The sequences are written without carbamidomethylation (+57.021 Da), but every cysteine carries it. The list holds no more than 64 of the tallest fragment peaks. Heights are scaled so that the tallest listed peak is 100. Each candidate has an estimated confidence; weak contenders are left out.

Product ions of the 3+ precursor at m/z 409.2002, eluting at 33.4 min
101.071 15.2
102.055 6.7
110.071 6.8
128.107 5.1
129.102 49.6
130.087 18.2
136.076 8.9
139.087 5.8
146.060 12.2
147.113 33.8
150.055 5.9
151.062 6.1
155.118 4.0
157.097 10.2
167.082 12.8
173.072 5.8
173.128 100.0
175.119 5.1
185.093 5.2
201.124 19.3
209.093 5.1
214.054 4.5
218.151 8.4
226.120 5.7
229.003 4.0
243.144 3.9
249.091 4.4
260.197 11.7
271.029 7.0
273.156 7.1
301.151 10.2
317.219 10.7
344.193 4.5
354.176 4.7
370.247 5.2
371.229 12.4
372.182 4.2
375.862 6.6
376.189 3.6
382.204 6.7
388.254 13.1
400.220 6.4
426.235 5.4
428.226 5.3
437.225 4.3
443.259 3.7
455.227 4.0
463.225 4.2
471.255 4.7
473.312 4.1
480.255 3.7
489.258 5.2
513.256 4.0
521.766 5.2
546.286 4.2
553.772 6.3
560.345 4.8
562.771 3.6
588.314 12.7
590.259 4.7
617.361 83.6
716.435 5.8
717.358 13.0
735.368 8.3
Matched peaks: 147.113 y1, 260.197 y2, 388.254 y3, 735.368 y5, 489.258 y7++, 562.771 y8++, 249.091 b2, 129.102 y1-H2O, 130.087 y1-NH3, 370.247 y3-H2O, 371.229 y3-NH3, 588.314 y4-H2O, 717.358 y5-H2O, 480.255 y7-H2O++, 553.772 y8-H2O++, 185.093 b2-CH4SO, 101.071 immonium Q, 102.055 immonium E
Proposed peptide: TM(+15.99)NKEW(+31.99)QLK (fairly confident, 90%)
Modified residues: oxidation on M2 and dioxidation on W6
Precursor mass error: -1.7 ppm
Explained intensity: 33%
Bonds covered: 6 of 8
Protein match: Cytochrome c oxidase subunit 5A, mitochondrial (COX5A, P00424)

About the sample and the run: Sample origin: Saccharomyces cerevisiae. Recorded for this sample: material: mitochondria. The protease here was trypsin. Instrument = Orbitrap Exploris 480.